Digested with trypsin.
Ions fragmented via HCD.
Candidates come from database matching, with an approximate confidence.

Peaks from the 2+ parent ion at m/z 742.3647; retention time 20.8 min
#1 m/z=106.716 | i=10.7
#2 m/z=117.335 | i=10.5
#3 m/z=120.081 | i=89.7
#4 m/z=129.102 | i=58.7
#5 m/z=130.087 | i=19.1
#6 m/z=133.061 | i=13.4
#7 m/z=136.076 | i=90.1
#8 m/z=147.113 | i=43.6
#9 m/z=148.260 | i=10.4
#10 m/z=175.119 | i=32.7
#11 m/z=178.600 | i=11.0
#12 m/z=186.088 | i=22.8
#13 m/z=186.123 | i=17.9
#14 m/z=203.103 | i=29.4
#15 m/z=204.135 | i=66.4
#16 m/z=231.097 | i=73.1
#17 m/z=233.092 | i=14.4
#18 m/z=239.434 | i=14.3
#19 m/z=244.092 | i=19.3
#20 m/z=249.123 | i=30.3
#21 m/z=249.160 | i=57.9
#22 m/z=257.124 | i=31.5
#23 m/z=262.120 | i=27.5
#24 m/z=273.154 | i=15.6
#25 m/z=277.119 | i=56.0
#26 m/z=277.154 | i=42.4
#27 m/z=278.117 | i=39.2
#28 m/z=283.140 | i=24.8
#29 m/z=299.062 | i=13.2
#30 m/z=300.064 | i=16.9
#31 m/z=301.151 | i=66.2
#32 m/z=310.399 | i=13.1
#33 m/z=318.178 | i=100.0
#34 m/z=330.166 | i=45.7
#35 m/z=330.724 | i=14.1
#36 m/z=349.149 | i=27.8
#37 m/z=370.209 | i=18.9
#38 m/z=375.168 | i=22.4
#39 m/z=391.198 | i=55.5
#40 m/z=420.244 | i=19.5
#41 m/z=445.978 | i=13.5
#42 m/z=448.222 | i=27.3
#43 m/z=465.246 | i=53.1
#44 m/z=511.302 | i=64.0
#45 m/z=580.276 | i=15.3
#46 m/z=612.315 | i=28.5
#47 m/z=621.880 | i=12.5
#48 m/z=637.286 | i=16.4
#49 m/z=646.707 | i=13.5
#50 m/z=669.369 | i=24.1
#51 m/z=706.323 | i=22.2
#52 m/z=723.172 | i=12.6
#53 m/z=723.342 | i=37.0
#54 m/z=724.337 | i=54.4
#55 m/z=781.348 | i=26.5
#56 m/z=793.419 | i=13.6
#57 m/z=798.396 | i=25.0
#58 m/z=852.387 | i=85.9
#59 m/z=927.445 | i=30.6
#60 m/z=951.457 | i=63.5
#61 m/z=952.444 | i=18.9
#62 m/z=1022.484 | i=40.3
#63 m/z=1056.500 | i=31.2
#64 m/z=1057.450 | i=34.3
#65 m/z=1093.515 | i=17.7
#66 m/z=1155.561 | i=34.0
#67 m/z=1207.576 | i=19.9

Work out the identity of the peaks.
147.11	y1
420.24	y4
580.28	y5
781.35	y7
852.39	y8
951.46	y9
1022.48	y10
1207.58	y12
277.15	b2
391.20	b3
129.10	y1-H2O
130.09	y1-NH3
249.16	a2
257.12	internal NAA
349.15	internal YNA
136.08	imm(Y)

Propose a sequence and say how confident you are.
IYNAAVASNC[+57.0215]SVSK, 0.99
Probably mixed in: TEVVEEESAPPAAR (2+, m/z 742.86): y1 175.12, b2 231.10, b3 330.17, y7 669.37, y10 1056.50, y11 1155.56